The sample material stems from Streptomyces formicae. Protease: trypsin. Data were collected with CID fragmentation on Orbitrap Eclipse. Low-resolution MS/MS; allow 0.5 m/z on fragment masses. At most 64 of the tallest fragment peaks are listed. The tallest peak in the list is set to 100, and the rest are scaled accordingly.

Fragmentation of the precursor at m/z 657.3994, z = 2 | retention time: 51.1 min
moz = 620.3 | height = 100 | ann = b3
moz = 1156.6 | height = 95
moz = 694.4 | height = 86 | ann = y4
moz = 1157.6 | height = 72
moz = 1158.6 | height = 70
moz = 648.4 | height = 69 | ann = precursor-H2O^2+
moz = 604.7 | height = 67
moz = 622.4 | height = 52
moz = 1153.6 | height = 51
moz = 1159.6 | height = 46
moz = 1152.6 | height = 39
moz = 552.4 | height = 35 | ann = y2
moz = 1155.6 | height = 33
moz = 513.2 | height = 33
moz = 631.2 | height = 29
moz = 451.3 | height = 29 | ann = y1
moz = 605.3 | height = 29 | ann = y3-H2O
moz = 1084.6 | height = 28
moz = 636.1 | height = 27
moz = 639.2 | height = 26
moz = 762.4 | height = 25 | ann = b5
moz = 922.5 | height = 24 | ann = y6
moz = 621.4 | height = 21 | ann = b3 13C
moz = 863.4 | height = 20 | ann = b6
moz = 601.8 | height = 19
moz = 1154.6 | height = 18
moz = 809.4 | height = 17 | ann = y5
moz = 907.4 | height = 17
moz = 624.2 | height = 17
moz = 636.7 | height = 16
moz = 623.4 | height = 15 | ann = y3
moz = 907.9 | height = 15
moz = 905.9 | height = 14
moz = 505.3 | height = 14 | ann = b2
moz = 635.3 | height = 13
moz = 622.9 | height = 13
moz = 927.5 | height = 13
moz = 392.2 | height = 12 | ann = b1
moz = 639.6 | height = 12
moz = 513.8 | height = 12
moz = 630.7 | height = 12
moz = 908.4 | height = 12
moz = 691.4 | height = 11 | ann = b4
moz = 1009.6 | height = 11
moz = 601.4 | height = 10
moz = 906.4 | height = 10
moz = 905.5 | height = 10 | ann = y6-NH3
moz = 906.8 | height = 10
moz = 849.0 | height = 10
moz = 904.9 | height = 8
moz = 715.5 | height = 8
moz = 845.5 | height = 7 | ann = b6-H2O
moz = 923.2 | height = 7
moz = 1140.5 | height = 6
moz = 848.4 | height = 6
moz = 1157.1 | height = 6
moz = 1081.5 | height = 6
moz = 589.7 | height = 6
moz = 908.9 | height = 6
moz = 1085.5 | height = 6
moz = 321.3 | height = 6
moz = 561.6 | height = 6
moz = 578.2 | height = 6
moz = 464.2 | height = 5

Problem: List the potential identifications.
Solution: (tmtpro)-SLDAATK(tmtpro)
Match probability: 0.99

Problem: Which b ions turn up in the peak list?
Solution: b1, b2, b3, b4, b5 and b6.

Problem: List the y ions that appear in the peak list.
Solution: y1, y2, y3, y4, y5 and y6.

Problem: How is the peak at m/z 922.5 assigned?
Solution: m/z 922.5 is due to y6, that is, the last 6 residues (LDAATK), charge 1+.

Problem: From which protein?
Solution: Small ribosomal subunit protein uS15 (rpsO, A0ABY3WJI7), residues 2 to 8.